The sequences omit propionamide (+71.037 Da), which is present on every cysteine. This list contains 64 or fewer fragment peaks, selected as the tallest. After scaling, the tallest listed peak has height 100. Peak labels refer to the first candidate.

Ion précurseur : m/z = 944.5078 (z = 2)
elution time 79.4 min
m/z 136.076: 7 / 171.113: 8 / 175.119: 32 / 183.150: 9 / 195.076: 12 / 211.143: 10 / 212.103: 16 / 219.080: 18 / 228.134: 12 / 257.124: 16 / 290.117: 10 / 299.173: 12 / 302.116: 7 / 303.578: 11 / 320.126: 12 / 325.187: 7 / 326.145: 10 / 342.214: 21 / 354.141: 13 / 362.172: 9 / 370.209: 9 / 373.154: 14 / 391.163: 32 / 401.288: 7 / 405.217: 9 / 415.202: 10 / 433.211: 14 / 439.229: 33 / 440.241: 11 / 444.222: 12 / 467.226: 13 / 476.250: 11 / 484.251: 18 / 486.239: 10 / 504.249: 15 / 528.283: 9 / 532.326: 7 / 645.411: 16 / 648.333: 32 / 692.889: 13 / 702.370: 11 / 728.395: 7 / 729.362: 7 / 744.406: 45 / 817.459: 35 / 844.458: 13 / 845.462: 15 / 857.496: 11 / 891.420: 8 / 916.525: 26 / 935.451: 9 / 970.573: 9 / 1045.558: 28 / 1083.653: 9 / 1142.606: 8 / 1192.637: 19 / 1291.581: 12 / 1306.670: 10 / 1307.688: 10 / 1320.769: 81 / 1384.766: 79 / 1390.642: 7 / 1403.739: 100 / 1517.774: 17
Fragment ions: y1 175.119; y6 744.406; y7 857.496; y8 970.573; y9 1083.653; y12 1384.766; y12²⁺ 692.889; y13²⁺ 728.395; b3 362.172; b4 433.211; b5 504.249; y12-CH4SO 1320.769; b4-H2O 415.202; b5-H2O 486.239; a4 405.217; a5 476.250; internal-M(ox)AA 290.117; internal-PGM(ox) 302.116; internal-TM(ox)A 320.126; internal-APGM(ox) 373.154; internal-TM(ox)AA 391.163; internal-PGM(ox)IL 528.283
Suggested sequence: ITM(ox)AAPGM(ox)ILLPVLMER - 99%
Modifications: oxidation on M3 and oxidation on M8
Error: -1.1 ppm
Bonds covered: 8 of 16
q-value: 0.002
Taxon: Bos taurus
Observed mass: 1887.001 Da
Order not fixed by the main ion series: I1-M3, P6-M8, P12-E16

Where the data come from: Sample: Bos taurus. Conditions of this sample: strain: German Holstein; material: kidney cortex and medulla; medium: total mixed ration, 15% crude protein. Cleavage enzyme: trypsin. Instrument for these spectra: Q Exactive HF.